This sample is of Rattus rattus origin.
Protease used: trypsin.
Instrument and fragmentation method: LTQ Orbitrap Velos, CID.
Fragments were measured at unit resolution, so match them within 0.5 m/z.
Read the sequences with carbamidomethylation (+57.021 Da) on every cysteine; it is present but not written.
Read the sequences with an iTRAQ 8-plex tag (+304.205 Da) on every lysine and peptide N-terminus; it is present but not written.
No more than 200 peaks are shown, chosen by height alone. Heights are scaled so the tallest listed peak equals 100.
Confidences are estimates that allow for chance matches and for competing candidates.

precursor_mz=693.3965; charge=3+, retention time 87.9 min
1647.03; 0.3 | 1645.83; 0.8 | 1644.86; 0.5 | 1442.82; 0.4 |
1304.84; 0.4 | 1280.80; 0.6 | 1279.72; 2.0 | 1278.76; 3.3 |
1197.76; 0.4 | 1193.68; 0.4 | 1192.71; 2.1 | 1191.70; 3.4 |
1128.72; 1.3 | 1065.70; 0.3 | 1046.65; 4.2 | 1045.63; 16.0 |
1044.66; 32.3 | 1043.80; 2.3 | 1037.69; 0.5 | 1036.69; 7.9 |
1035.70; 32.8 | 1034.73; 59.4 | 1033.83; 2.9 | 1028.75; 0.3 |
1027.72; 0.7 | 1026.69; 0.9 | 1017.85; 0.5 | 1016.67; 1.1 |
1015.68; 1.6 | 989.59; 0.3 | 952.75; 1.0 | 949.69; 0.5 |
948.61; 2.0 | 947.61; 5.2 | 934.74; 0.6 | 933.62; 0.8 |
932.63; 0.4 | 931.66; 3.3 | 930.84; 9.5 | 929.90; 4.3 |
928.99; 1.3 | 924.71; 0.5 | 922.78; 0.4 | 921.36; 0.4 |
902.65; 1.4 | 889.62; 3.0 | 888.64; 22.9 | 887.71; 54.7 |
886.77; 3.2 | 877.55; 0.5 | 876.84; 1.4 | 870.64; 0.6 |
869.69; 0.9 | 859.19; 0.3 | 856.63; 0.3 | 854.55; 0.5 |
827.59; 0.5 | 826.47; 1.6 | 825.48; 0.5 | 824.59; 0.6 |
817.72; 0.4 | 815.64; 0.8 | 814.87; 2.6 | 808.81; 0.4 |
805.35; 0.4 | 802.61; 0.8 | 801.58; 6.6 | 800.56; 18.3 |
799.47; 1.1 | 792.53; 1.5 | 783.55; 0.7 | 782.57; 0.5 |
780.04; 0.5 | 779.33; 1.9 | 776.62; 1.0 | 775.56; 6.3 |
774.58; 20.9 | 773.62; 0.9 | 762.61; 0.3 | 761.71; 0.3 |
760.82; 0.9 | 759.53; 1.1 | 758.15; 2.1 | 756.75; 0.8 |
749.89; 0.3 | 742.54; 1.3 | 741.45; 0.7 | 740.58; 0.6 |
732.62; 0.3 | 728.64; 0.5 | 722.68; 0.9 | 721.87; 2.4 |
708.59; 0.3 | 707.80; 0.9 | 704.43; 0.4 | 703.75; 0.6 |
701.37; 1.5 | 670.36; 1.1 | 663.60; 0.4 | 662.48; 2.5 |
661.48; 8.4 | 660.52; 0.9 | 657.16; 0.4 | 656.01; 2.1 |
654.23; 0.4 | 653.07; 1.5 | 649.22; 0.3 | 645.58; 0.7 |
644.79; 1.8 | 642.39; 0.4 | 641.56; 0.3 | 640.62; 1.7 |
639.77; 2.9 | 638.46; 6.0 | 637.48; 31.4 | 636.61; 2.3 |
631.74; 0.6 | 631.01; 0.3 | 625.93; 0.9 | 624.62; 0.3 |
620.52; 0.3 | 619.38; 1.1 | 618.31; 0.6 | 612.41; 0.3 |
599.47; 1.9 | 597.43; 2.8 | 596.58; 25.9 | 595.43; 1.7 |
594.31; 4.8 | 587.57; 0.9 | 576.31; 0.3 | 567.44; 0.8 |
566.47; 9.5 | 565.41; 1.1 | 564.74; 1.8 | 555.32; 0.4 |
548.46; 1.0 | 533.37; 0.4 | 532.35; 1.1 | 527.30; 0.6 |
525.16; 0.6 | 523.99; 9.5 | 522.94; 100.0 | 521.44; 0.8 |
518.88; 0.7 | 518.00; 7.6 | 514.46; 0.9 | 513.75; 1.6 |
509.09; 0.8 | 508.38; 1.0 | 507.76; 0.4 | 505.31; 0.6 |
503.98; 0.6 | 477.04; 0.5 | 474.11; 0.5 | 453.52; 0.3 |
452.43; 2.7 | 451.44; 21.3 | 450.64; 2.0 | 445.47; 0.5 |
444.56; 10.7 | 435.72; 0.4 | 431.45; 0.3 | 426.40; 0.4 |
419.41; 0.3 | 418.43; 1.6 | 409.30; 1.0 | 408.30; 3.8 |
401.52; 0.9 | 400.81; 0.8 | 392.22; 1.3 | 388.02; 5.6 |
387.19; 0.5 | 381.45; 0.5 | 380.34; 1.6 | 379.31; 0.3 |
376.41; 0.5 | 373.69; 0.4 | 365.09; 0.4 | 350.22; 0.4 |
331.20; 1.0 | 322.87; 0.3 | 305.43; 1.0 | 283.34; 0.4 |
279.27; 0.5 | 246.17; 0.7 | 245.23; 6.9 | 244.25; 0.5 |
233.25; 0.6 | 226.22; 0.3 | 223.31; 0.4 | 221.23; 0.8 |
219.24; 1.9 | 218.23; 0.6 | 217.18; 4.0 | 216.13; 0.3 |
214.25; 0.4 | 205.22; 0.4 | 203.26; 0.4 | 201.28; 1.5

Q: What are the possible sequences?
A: LNEILFPFYDAK 99%

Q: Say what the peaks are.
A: 444.56 -> b_5(2+), 451.44 -> y_1, 452.43 -> y_1+i, 518.00 -> b_6(2+), 522.94 -> y_6(2+), 566.47 -> b_7(2+), 596.58 -> y_7(2+), 637.48 -> y_3, 638.46 -> y_3+i, 661.48 -> b_3, 662.48 -> b_3+i, 774.58 -> b_4, 775.56 -> b_4+i, 800.56 -> y_4, 801.58 -> y_4+i, 887.71 -> b_5, 888.64 -> b_5+i, 947.61 -> y_5, 948.61 -> y_5+i, 1034.73 -> b_6, 1035.70 -> b_6+i, 1044.66 -> y_6, 1045.63 -> y_6+i, 1191.70 -> y_7, 1192.71 -> y_7+i, 1278.76 -> b_8, 1279.72 -> b_8+i

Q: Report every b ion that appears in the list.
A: b3, b4, b5, b6, b7 and b8.

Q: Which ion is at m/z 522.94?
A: m/z 522.94 is y_6(2+): the last 6 residues (PFYDAK), charge 2+.

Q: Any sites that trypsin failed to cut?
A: None were missed.